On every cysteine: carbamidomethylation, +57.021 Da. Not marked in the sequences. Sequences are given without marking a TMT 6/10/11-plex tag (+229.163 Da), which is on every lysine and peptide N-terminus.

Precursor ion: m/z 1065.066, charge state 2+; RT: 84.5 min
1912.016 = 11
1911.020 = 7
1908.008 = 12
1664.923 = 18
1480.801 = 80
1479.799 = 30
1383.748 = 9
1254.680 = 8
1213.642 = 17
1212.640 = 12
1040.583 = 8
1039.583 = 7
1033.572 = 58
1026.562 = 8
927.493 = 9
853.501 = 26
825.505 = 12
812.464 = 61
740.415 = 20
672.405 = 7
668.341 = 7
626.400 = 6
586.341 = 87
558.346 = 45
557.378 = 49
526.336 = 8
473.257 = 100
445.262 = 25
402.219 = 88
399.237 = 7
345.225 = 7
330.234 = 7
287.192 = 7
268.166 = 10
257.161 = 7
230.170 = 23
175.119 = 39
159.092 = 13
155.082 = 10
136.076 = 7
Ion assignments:
175.119: y1+ +R
345.225: y3+ +AV
557.378: y5+ +VL
672.405: y6+ +D
287.192: b1+ +G
402.219: b2+ +D
473.257: b3+ +A
586.341: b4+ +L
740.415: b6+ +PG
853.501: b7+ +I
1039.583: b8+ +W
257.161: y2-NH3+
812.464: y8-CH4SO+
927.493: y9-CH4SO+
1026.562: y10-CH4SO+
1212.640: y11-CH4SO+
1479.799: y14-CH4SO+
445.262: a3+
558.346: a4+
825.505: a7+
155.082: int(PG)
268.166: int(LPG)
399.237: int(IWV)
668.341: int(PGIWVD)
159.092: W immonium
230.170: intact tag
1040.583: b8+ isotope
1213.642: y11-CH4SO+ isotope
Match: GDALPGIWVDGM[+15.9949]DVLAVR 99%
Calculated mass: 2128.1190 Da; Backbone bonds with an ion: 11 of 17; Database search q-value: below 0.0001

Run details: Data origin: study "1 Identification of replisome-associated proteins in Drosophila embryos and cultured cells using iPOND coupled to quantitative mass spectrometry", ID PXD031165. The sample analysed here came from Drosophila melanogaster. Experimental condition: extract: iPOND streptavidin pull-down of EdU-labelled nascent chromatin; multiplexed conditions: EdU pulse and thymidine chase replicates. Digestion of the proteins employed trypsin. MS/MS fragmentation: HCD.